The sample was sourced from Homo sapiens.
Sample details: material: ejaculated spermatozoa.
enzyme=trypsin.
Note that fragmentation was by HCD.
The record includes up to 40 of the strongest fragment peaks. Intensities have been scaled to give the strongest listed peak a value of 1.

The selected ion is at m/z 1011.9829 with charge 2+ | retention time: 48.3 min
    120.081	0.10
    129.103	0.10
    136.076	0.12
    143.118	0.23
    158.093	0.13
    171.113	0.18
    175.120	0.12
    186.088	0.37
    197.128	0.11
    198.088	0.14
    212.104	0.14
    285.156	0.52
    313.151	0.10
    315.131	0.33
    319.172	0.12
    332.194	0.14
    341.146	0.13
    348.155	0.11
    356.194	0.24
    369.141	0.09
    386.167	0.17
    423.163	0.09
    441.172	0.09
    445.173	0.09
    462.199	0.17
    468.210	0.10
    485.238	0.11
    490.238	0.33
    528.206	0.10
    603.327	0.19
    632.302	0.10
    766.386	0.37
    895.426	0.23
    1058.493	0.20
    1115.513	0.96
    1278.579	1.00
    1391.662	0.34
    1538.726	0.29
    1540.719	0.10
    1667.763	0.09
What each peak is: 175.120 is y1, 319.172 is y3, 490.238 is y5, 603.327 is y6, 766.386 is y7, 895.426 is y8, 1058.493 is y9, 1115.513 is y10, 1278.579 is y11, 1391.662 is y12, 1538.726 is y13, 1667.763 is y14, 171.113 is b2, 285.156 is b3, 356.194 is b4, 485.238 is b5, 632.302 is b6, 158.093 is y1-NH3, 468.210 is b5-NH3, 143.118 is a2, 186.088 is int(NA), 315.131 is int(NAE), 348.155 is int(AEF), 462.199 is int(NAEF), 120.081 is imm F, 136.076 is imm Y
Suggested sequence: AVNAEFIYGYEYLGNSGR
How sure: 99%
Other possibilities: n/a
Chemical formula: C92H131N23O29 | Calculated mass: 2021.9483 Da | Matched intensity: 82% | From protein: Dynein axonemal heavy chain 1 (DNAH1, Q9P2D7) | Organism: Homo sapiens | Residues the ladder does not order: A1-V2, G14-N15, S16-G17